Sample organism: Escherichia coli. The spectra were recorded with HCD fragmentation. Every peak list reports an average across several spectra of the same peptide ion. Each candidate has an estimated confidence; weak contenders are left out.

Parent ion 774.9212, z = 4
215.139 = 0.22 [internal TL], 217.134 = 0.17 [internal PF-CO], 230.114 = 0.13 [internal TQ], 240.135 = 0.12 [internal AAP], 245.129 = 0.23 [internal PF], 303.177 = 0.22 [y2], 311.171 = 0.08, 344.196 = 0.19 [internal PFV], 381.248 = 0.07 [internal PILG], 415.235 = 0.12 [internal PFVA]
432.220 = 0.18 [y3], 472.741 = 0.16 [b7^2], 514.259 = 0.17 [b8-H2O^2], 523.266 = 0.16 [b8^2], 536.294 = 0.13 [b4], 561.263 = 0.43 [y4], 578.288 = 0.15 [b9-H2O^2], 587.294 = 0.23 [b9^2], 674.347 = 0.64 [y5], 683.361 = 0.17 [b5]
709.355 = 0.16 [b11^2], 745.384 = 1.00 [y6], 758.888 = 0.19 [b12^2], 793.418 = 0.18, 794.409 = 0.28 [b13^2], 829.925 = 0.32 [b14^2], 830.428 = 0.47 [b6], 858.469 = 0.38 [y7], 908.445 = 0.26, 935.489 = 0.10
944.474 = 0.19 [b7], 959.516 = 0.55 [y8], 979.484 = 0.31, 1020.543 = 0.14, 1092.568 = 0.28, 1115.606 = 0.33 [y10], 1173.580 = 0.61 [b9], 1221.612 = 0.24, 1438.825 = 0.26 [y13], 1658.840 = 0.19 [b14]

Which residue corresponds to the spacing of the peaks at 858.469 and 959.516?
Taking the difference yields 101.047, in agreement with threonine (T), residue mass 101.048.

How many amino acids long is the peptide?
It contains 27 residues.

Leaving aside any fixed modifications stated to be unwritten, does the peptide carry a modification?
No, there is none to report.

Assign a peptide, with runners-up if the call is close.
RHLEFFNTQPFVAAPILGVTLALEEQR
Reliability: 99%